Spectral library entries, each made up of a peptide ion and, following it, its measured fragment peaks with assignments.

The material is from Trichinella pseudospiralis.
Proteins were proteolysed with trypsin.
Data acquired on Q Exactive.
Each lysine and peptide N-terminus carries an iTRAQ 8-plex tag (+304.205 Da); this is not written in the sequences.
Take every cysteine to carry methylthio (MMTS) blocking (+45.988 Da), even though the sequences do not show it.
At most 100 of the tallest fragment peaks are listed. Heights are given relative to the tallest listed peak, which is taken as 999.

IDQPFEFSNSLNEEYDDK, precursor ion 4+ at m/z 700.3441
BEGIN PEAKS
m/z 101.071 (I=126) immonium Q
m/z 102.055 (I=411) immonium E
m/z 110.071 (I=130)
m/z 129.102 (I=35)
m/z 136.075 (I=999) immonium Y
m/z 141.093 (I=231)
m/z 141.102 (I=33)
m/z 143.099 (I=145)
m/z 143.118 (I=65)
m/z 145.100 (I=259)
m/z 147.109 (I=283)
m/z 153.106 (I=101)
m/z 159.103 (I=66)
m/z 162.094 (I=74)
m/z 163.098 (I=91)
m/z 163.111 (I=86)
m/z 166.102 (I=35)
m/z 171.113 (I=64)
m/z 173.091 (I=39)
m/z 175.119 (I=33)
m/z 182.081 (I=133)
m/z 185.055 (I=34)
m/z 186.087 (I=70)
m/z 188.109 (I=69)
m/z 193.097 (I=72)
m/z 197.128 (I=31)
m/z 201.086 (I=95)
m/z 201.122 (I=38)
m/z 201.180 (I=346)
m/z 202.084 (I=70)
m/z 203.183 (I=392)
m/z 207.112 (I=59)
m/z 217.133 (I=249)
m/z 219.191 (I=304)
m/z 221.193 (I=289)
m/z 226.081 (I=103)
m/z 229.117 (I=142)
m/z 239.102 (I=85)
m/z 241.081 (I=122)
m/z 244.092 (I=190)
m/z 245.128 (I=120)
m/z 247.106 (I=62)
m/z 249.122 (I=33)
m/z 251.102 (I=33)
m/z 259.090 (I=179)
m/z 271.102 (I=33) int SNS-H2O
m/z 275.675 (I=37)
m/z 277.118 (I=80)
m/z 279.096 (I=31)
m/z 289.113 (I=67) int SNS
m/z 300.152 (I=74)
m/z 305.206 (I=297)
m/z 323.219 (I=68)
m/z 331.135 (I=37)
m/z 331.190 (I=106)
m/z 357.175 (I=36) int LNE
m/z 367.210 (I=69)
m/z 374.170 (I=131)
m/z 379.717 (I=57)
m/z 387.149 (I=73)
m/z 390.298 (I=56) a1
m/z 418.290 (I=526) b1
m/z 431.230 (I=81)
m/z 431.733 (I=87)
m/z 451.312 (I=694) y1
m/z 495.751 (I=151)
m/z 496.257 (I=175)
m/z 522.350 (I=140)
m/z 531.267 (I=79)
m/z 531.771 (I=113)
m/z 533.316 (I=528) b2
m/z 546.349 (I=115)
m/z 550.340 (I=101)
m/z 566.338 (I=306) y2
m/z 619.366 (I=36)
m/z 625.368 (I=111)
m/z 633.381 (I=98) a3
m/z 636.393 (I=241)
m/z 661.374 (I=953) b3
m/z 663.372 (I=105)
m/z 681.362 (I=249) y3
m/z 732.413 (I=146)
m/z 735.460 (I=70)
m/z 736.464 (I=86)
m/z 807.501 (I=34)
m/z 844.430 (I=211) y4
m/z 861.455 (I=110)
m/z 862.451 (I=152)
m/z 905.495 (I=68) b5
m/z 973.475 (I=67) y5
m/z 990.493 (I=152)
m/z 991.505 (I=211)
m/z 1006.543 (I=35) a6
m/z 1034.535 (I=200) b6
m/z 1061.528 (I=198)
m/z 1062.536 (I=252)
m/z 1102.512 (I=39) y6
m/z 1161.609 (I=36)
m/z 1162.616 (I=68)
m/z 1216.554 (I=62) y7
END PEAKS
Estimated confidence: 0.99

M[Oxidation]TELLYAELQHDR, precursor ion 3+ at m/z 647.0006
BEGIN PEAKS
m/z 101.071 (I=32) immonium Q
m/z 102.055 (I=140) immonium E
m/z 110.071 (I=200) immonium H
m/z 131.117 (I=31)
m/z 136.075 (I=999) immonium Y
m/z 141.092 (I=49)
m/z 143.100 (I=34)
m/z 145.099 (I=39)
m/z 147.108 (I=100)
m/z 153.107 (I=122)
m/z 158.091 (I=28) y1-NH3
m/z 175.118 (I=559) y1
m/z 187.107 (I=31)
m/z 201.086 (I=39) int AE
m/z 201.180 (I=153)
m/z 203.182 (I=108)
m/z 207.112 (I=87) int YA-CO
m/z 219.191 (I=109)
m/z 221.194 (I=39)
m/z 235.106 (I=45) int YA
m/z 249.096 (I=39)
m/z 253.093 (I=45) int HD
m/z 268.143 (I=42)
m/z 277.148 (I=49)
m/z 290.144 (I=52) y2
m/z 305.207 (I=92)
m/z 332.665 (I=216)
m/z 364.150 (I=32) int YAE
m/z 388.243 (I=115)
m/z 410.175 (I=91) y3-NH3
m/z 427.201 (I=113) y3
m/z 433.265 (I=155)
m/z 451.315 (I=89)
m/z 452.243 (I=270) b1
m/z 502.283 (I=106)
m/z 520.295 (I=141)
m/z 535.278 (I=54) b2-H2O
m/z 553.287 (I=53) b2
m/z 555.263 (I=227) y4
m/z 618.335 (I=255) b3-CH4SO
m/z 633.378 (I=50)
m/z 668.347 (I=239) y5
m/z 682.329 (I=437) b3
m/z 703.427 (I=40)
m/z 731.417 (I=206) b4-CH4SO
m/z 760.386 (I=35)
m/z 767.417 (I=96) a4
m/z 789.404 (I=42)
m/z 795.415 (I=344) b4
m/z 797.386 (I=198) y6
m/z 844.503 (I=127) b5-CH4SO
m/z 868.421 (I=391) y7
m/z 875.422 (I=101)
m/z 895.478 (I=210)
m/z 908.501 (I=254) b5
m/z 946.449 (I=97)
m/z 1031.482 (I=421) y8
m/z 1144.564 (I=37) y9
m/z 1145.559 (I=37) y9 13C
END PEAKS
Estimated confidence: 0.99

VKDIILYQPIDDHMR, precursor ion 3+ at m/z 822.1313
BEGIN PEAKS
m/z 101.071 (I=82) immonium Q
m/z 102.055 (I=68)
m/z 110.071 (I=298) immonium H
m/z 129.102 (I=25)
m/z 131.089 (I=86)
m/z 133.090 (I=75)
m/z 136.075 (I=289) immonium Y
m/z 139.087 (I=49)
m/z 141.093 (I=153)
m/z 141.102 (I=31)
m/z 143.099 (I=126)
m/z 143.110 (I=22)
m/z 145.099 (I=140)
m/z 145.109 (I=82)
m/z 147.109 (I=149)
m/z 149.116 (I=51)
m/z 156.076 (I=39)
m/z 158.081 (I=44)
m/z 159.091 (I=43)
m/z 159.103 (I=80)
m/z 160.087 (I=76)
m/z 161.110 (I=59)
m/z 162.094 (I=178)
m/z 163.111 (I=99)
m/z 165.117 (I=48)
m/z 166.101 (I=151)
m/z 175.118 (I=220) y1
m/z 176.113 (I=23)
m/z 181.097 (I=24)
m/z 183.149 (I=78)
m/z 191.120 (I=44)
m/z 192.125 (I=57)
m/z 201.182 (I=354)
m/z 202.181 (I=49)
m/z 203.183 (I=285)
m/z 205.190 (I=92)
m/z 219.192 (I=214)
m/z 221.193 (I=142)
m/z 223.200 (I=67)
m/z 233.130 (I=46)
m/z 246.144 (I=78)
m/z 250.151 (I=51)
m/z 253.092 (I=24) int DH
m/z 259.091 (I=85)
m/z 263.104 (I=23)
m/z 304.225 (I=26)
m/z 305.208 (I=154) whole tag
m/z 320.220 (I=25)
m/z 323.216 (I=79)
m/z 326.169 (I=21) int PID
m/z 381.161 (I=48)
m/z 390.207 (I=71)
m/z 404.275 (I=211) b1
m/z 406.256 (I=44)
m/z 418.292 (I=59)
m/z 418.787 (I=55) b2^2
m/z 440.311 (I=22)
m/z 442.203 (I=50) y7^2
m/z 443.216 (I=422) y3
m/z 451.311 (I=176)
m/z 475.802 (I=176)
m/z 476.302 (I=999) b3^2
m/z 489.277 (I=50)
m/z 518.847 (I=54)
m/z 519.341 (I=58)
m/z 532.347 (I=54)
m/z 532.844 (I=529) b4^2
m/z 558.242 (I=169) y4
m/z 575.389 (I=85)
m/z 588.338 (I=55)
m/z 588.886 (I=53)
m/z 589.386 (I=440) b5^2
m/z 645.928 (I=260) b6^2
m/z 647.394 (I=46)
m/z 673.270 (I=84) y5
m/z 682.401 (I=49)
m/z 713.460 (I=21)
m/z 716.399 (I=24)
m/z 727.455 (I=46) b7^2
m/z 733.418 (I=26)
m/z 760.476 (I=47)
m/z 786.352 (I=23) y6
m/z 791.489 (I=25) b8^2
m/z 845.446 (I=53)
m/z 866.379 (I=57) y7-NH3
m/z 873.560 (I=50)
m/z 883.408 (I=403) y7
m/z 910.515 (I=65)
m/z 951.593 (I=58) b3
m/z 974.487 (I=57)
m/z 994.439 (I=65) y8-NH3
m/z 1011.461 (I=49) y8
m/z 1064.691 (I=27) b4
m/z 1080.573 (I=60)
m/z 1174.516 (I=146) y9
m/z 1175.535 (I=74)
m/z 1176.516 (I=33)
m/z 1287.602 (I=110) y10
m/z 1289.633 (I=21)
m/z 1400.683 (I=49) y11
END PEAKS
Estimated confidence: 0.99

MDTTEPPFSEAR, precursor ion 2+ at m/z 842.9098
BEGIN PEAKS
m/z 101.071 (I=100)
m/z 103.088 (I=34)
m/z 110.071 (I=118)
m/z 112.087 (I=49) immonium R-NH3
m/z 126.054 (I=35)
m/z 136.075 (I=125)
m/z 139.086 (I=32)
m/z 141.093 (I=275)
m/z 141.102 (I=85)
m/z 143.099 (I=174)
m/z 143.109 (I=122)
m/z 145.099 (I=353)
m/z 145.109 (I=45)
m/z 147.109 (I=421)
m/z 149.115 (I=34)
m/z 155.080 (I=42)
m/z 157.096 (I=34)
m/z 158.080 (I=89)
m/z 158.092 (I=56) y1-NH3
m/z 159.103 (I=173)
m/z 160.087 (I=148)
m/z 161.110 (I=146)
m/z 162.094 (I=219)
m/z 163.097 (I=286)
m/z 163.110 (I=152)
m/z 165.117 (I=40)
m/z 166.101 (I=205)
m/z 171.076 (I=37)
m/z 174.130 (I=89)
m/z 175.118 (I=439) y1
m/z 183.149 (I=148)
m/z 187.087 (I=46)
m/z 188.109 (I=37)
m/z 201.182 (I=626)
m/z 203.182 (I=445)
m/z 205.189 (I=46)
m/z 211.143 (I=53)
m/z 217.081 (I=41)
m/z 217.132 (I=37)
m/z 219.192 (I=367)
m/z 221.194 (I=290)
m/z 224.140 (I=38)
m/z 228.133 (I=35)
m/z 229.128 (I=96) y2-NH3
m/z 246.155 (I=467) y2
m/z 268.128 (I=36)
m/z 283.138 (I=44)
m/z 304.225 (I=50)
m/z 305.208 (I=261)
m/z 323.218 (I=124)
m/z 326.170 (I=157)
m/z 332.160 (I=33) int PFS
m/z 342.182 (I=33) int PPF
m/z 362.226 (I=37)
m/z 374.228 (I=55)
m/z 405.270 (I=35)
m/z 408.254 (I=43) a1
m/z 413.205 (I=35)
m/z 415.750 (I=105)
m/z 420.232 (I=51)
m/z 433.265 (I=198)
m/z 436.248 (I=300) b1
m/z 451.313 (I=281)
m/z 462.230 (I=45) y4
m/z 504.304 (I=180)
m/z 522.350 (I=183)
m/z 528.230 (I=56)
m/z 551.273 (I=504) b2
m/z 558.251 (I=50) int PPFSE
m/z 603.370 (I=162)
m/z 634.307 (I=41) b3-H2O
m/z 706.351 (I=117) y6
m/z 717.418 (I=238)
m/z 738.421 (I=90)
m/z 743.367 (I=110)
m/z 753.372 (I=45) b4
m/z 769.358 (I=36)
m/z 785.387 (I=90) y7-H2O
m/z 786.374 (I=281) y7-NH3
m/z 802.492 (I=39)
m/z 803.400 (I=999) y7
m/z 830.501 (I=45)
m/z 833.897 (I=50) precursor-H2O^2
m/z 854.415 (I=103) a5
m/z 864.403 (I=45) b5-H2O
m/z 882.408 (I=330) b5
m/z 887.520 (I=43)
m/z 914.435 (I=43) y8-H2O
m/z 932.444 (I=101) y8
m/z 1015.586 (I=191)
m/z 1033.489 (I=121) y9
m/z 1134.538 (I=358) y10
m/z 1249.561 (I=295) y11
m/z 1303.619 (I=36)
m/z 1380.605 (I=381)
m/z 1520.698 (I=35)
m/z 1538.688 (I=41)
m/z 1539.735 (I=40)
m/z 1540.714 (I=40)
m/z 1542.684 (I=88)
END PEAKS
Estimated confidence: 0.99